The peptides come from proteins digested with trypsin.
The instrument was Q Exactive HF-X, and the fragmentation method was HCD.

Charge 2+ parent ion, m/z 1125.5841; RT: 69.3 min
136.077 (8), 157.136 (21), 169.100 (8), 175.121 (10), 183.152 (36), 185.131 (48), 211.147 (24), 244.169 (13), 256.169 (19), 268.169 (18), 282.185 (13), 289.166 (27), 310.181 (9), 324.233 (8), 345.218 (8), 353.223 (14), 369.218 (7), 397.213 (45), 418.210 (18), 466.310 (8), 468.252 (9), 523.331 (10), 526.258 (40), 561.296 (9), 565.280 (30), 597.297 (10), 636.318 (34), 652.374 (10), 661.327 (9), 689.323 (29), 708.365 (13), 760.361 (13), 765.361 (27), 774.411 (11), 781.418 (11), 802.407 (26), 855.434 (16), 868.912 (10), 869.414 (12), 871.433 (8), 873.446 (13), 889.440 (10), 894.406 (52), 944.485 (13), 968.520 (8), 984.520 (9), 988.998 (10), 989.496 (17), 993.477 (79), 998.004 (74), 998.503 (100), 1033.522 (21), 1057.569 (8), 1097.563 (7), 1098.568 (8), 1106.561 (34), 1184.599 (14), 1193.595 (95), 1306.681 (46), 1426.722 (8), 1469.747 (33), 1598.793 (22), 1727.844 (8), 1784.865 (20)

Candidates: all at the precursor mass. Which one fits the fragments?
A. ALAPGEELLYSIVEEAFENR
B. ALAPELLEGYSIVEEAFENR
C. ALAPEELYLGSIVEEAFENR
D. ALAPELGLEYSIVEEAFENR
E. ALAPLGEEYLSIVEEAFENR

Option E.

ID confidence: firm, 99%
Fragment annotation: 136.077 is Imm-Y; 157.136 is a2; 169.100 is internal AP; 175.121 is y1; 183.152 is internal PL-CO; 185.131 is b2; 211.147 is internal PL; 256.169 is b3; 268.169 is internal PLG; 282.185 is internal LAP; 289.166 is y2; 353.223 is b4; 397.213 is internal PLGE; 418.210 is y3; 466.310 is b5; 523.331 is b6; 526.258 is internal PLGEE; 565.280 is y4; 597.297 is y10^2; 636.318 is y5; 652.374 is b7; 689.323 is internal PLGEEY; 765.361 is y6; 781.418 is b8; 894.406 is y7; 944.485 is b9; 988.998 is y17-H2O^2; 989.496 is y17-NH3^2; 993.477 is y8; 998.004 is y17^2; 998.503 is y17^2 13C; 1033.522 is y18^2; 1057.569 is b10; 1106.561 is y9; 1193.595 is y10; 1306.681 is y11; 1469.747 is y12; 1598.793 is y13; 1727.844 is y14; 1784.865 is y15